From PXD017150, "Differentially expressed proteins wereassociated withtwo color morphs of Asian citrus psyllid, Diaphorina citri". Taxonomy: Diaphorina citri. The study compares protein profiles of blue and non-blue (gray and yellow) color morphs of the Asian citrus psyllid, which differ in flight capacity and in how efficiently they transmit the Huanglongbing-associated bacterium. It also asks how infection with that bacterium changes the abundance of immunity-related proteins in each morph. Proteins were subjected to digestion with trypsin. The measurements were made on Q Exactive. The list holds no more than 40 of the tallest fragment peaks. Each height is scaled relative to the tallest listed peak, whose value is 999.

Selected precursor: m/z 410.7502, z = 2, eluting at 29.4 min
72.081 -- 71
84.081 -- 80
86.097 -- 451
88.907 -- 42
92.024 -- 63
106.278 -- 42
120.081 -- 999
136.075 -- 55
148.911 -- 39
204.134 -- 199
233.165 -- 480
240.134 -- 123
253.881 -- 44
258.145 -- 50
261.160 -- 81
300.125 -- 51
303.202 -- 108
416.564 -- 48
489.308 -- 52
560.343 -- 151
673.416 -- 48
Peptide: FLASVVGK
ID confidence: high, 99%
Mods: none
Intensity explained: 88%
Bonds covered: 5 of 7
Protein: Cytochrome b-c1 complex subunit 2, mitochondrial (LOC103510564, A0A3Q0J125)
Neutral mass: 819.486 Da
Interpreted peaks:
72.081 -- 71 imm V
84.081 -- 80 imm K-NH3
86.097 -- 451 imm L/I
88.907 -- 42 none
92.024 -- 63 none
106.278 -- 42 none
120.081 -- 999 imm F
136.075 -- 55 none
148.911 -- 39 none
204.134 -- 199 y2
233.165 -- 480 a2
240.134 -- 123 int. ASV-H2O
253.881 -- 44 none
258.145 -- 50 int. ASV
261.160 -- 81 b2
300.125 -- 51 none
303.202 -- 108 y3
416.564 -- 48 none
489.308 -- 52 y5
560.343 -- 151 y6
673.416 -- 48 y7